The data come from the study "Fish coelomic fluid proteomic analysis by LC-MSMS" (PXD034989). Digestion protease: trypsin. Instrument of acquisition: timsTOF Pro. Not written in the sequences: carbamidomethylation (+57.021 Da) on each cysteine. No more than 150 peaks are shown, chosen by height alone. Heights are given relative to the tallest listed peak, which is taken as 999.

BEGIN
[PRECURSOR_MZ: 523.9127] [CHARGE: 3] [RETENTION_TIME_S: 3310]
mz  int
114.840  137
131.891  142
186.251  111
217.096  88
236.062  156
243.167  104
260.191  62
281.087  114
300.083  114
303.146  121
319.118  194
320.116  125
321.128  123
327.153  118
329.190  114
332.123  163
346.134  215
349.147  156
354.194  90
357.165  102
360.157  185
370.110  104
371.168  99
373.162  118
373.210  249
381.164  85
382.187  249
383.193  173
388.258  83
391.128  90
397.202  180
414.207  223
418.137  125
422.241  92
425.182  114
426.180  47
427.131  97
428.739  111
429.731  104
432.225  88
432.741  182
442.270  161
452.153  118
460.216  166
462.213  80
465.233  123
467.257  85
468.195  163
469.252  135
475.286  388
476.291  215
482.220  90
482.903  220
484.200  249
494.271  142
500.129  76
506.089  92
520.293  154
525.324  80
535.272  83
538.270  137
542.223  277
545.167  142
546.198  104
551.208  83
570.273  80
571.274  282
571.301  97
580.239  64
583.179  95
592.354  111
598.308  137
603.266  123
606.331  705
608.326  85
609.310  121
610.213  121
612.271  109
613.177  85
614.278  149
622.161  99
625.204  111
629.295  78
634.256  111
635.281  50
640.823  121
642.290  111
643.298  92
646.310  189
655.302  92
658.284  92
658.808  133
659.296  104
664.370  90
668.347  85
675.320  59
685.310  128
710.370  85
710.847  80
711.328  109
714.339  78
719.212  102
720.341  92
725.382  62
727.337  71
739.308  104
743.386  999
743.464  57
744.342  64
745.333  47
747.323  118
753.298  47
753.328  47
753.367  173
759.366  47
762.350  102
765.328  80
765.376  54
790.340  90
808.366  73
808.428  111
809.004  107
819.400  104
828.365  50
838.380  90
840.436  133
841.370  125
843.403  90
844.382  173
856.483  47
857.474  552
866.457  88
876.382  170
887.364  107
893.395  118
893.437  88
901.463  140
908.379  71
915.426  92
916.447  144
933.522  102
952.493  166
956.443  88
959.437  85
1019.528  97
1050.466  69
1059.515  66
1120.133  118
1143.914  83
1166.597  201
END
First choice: DSSNFYLHMSQLK (99%)
Mods: none
Monoisotopic mass: 1568.7293 Da
Precursor mass error: -8.3 ppm
Intensity explained: 17%
Bonds covered: 8 of 12
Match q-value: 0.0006
Labelled peaks:
y(6)	743.39
y(5)	606.33
y(4)	475.29
y(4) isotope	476.29
y(9)	1166.60
y(10)^2+	640.82
y(7)^2+	428.74
y(2)-NH3	243.17
y(8)	1019.53
y(3)	388.26
b(5)	551.21
y(6)-H2O	725.38
y(7)	856.48